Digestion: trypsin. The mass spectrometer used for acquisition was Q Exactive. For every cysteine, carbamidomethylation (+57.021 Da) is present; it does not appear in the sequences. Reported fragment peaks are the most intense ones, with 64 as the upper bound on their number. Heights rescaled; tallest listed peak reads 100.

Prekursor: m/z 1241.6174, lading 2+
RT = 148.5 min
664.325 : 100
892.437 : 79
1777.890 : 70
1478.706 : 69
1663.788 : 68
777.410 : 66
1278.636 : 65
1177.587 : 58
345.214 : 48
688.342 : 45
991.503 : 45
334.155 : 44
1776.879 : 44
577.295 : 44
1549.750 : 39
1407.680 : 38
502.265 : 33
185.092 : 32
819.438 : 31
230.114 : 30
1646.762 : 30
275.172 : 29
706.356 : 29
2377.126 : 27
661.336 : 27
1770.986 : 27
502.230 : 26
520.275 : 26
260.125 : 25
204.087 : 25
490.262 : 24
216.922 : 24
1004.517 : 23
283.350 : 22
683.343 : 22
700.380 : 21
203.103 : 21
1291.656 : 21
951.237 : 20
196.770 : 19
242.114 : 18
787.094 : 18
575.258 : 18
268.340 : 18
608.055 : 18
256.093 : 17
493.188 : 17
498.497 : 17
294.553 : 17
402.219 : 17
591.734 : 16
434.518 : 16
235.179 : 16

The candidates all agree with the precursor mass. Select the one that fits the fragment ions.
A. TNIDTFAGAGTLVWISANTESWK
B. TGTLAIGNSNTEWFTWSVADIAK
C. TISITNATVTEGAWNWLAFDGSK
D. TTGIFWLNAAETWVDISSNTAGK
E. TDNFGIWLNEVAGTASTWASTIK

Candidate D. Number of matched b and y ions: 0 for A, 1 for B, 0 for C, 20 for D and 0 for E.

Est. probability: 99%
Labelled peaks: 185.092 [b2-H2O], 203.103 [b2], 230.114 [internal TAG], 242.114 [b3-H2O], 260.125 [b3], 275.172 [y3], 334.155 [internal FW], 490.262 [y5], 502.230 [internal TWVD], 502.265 [b5-H2O], 520.275 [b5], 577.295 [y6], 664.325 [y7], 688.342 [b6-H2O], 706.356 [b6], 777.410 [y8], 819.438 [b7], 892.437 [y9], 991.503 [y10], 1004.517 [b9], 1177.587 [y11], 1278.636 [y12], 1407.680 [y13], 1478.706 [y14], 1549.750 [y15], 1646.762 [y16-NH3], 1663.788 [y16], 1776.879 [y17], 1777.890 [y17 iso1]